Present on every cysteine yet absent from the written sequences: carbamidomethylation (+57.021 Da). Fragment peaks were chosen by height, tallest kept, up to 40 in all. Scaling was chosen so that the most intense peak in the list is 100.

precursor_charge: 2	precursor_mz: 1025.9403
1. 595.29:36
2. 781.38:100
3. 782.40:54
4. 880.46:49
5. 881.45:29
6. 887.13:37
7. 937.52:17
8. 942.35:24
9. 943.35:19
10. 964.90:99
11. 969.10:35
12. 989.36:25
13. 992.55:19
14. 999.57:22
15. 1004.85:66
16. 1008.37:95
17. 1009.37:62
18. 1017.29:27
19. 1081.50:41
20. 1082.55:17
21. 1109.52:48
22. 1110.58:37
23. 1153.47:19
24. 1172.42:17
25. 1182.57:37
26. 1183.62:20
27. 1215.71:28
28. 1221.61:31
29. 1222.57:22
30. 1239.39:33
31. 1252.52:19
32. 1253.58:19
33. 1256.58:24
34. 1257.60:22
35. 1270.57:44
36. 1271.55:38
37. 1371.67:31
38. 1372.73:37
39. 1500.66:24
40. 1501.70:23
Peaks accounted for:
- 595.29: y(5)
- 781.38: y(6)
- 782.40: y(6) M+1
- 880.46: y(7)
- 881.45: y(7) M+1
- 887.13: y(15)(2+)
- 942.35: b(8)
- 1008.37: y(8)
- 1009.37: y(8) M+1
- 1017.29: precursor-H2O(2+)
- 1109.52: y(9)
- 1110.58: y(9) M+1
- 1153.47: b(10)-H2O
- 1252.52: b(11)-H2O
- 1253.58: b(11)-H2O M+1
- 1256.58: y(10)
- 1257.60: y(10) M+1
- 1270.57: b(11)
- 1271.55: b(11) M+1
- 1371.67: y(11)
- 1500.66: y(12)
- 1501.70: y(12) M+1
Match: DYGSQEDFTQVWN(deam)TTMK
Probability correct: 0.90
Modified residues: deamidation on N13
Precursor error: +1.7 ppm
Explained intensity: 60%
Bond coverage: 9 of 16
Source protein: Tetraspanin-1 (TSPAN1, O60635)
Protein positions: 129-145

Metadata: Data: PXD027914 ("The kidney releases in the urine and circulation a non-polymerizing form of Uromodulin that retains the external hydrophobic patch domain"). The specimen is from Homo sapiens. Conditions of this sample: method: Orbitrap Fusion Lumos, trypsin digest, CID. The protease here was trypsin. Fragment ions were generated by CID. Low-resolution MS/MS; allow 0.5 m/z on fragment masses.